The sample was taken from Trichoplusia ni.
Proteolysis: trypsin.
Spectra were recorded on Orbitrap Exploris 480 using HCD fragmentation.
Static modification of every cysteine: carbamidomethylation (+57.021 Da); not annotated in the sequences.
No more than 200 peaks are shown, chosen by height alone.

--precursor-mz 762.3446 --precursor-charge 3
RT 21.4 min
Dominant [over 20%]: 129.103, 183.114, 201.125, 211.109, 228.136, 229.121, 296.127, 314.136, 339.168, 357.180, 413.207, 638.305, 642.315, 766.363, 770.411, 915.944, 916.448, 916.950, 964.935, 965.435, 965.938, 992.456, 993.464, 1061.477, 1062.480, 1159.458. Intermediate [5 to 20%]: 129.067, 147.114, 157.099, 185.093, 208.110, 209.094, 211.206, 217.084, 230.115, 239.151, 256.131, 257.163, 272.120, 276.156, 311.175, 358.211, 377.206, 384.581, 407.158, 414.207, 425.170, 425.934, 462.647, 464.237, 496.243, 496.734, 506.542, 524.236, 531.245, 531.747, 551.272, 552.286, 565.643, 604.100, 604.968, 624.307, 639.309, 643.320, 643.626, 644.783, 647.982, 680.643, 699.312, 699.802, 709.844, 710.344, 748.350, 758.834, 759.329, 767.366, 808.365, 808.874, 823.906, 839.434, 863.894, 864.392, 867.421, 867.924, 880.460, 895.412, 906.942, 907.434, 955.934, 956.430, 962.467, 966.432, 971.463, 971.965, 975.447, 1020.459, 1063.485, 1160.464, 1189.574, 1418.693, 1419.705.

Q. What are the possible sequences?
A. EVQPSEVTQKS[+79.9663]PEQSSSTEK (0.99)

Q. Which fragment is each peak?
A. y1 (147.114), y2 (276.156), y3 (377.206), y4 (464.237), y5 (551.272), y6 (638.305), y7 (766.363), y8 (895.412), y9 (992.456), y9^2+ (496.734), y10 (1159.458), y13^2+ (758.834), y14^2+ (808.365), y17^2+ (964.935), y17^3+ (643.626), b2 (229.121), b3 (357.180), y1-H2O (129.103), y7-H2O (748.350), y10-H3PO4 (1061.477), y10-H3PO4^2+ (531.245), y11-H3PO4 (1189.574), y12-H2O^2+ (699.312), y12-NH3^2+ (699.802), y13-H3PO4 (1418.693), y13-H3PO4^2+ (709.844), y15-H3PO4^2+ (823.906), y15-H2O^2+ (863.894), y16-H3PO4^2+ (867.421), y17-H3PO4^2+ (915.944), y17-H2O^2+ (955.934), y17-NH3^2+ (956.430), y18-NH3^2+ (1020.459), b2-H2O (211.109), b3-H2O (339.168), b5-NH3 (524.236), a2 (201.125), internal PS-CO (157.099), internal PS (185.093), internal SE (217.084), internal VQ (228.136), internal TQ (230.115), internal QK (257.163), internal PSE-H2O (296.127), internal PSE (314.136), internal TQK (358.211), internal PSEV (413.207), internal PSEVTQ (642.315), internal PSEV isotope (414.207), y10-H3PO4^2+ isotope (531.747), y6 isotope (639.309), internal PSEVTQ isotope (643.320), y13-H3PO4^2+ isotope (710.344), y13^2+ isotope (759.329), y7 isotope (767.366), y15-H2O^2+ isotope (864.392), y16-H3PO4^2+ isotope (867.924), y17-H3PO4^2+ isotope (916.448), y17-H3PO4^2+ 2nd isotope (916.950), y17^2+ isotope (965.435), y17^2+ 2nd isotope (965.938), y17^2+ 3rd isotope (966.432), y9 isotope (993.464), y10-H3PO4 isotope (1062.480), y10-H3PO4 2nd isotope (1063.485), y10 isotope (1160.464), y13-H3PO4 isotope (1419.705)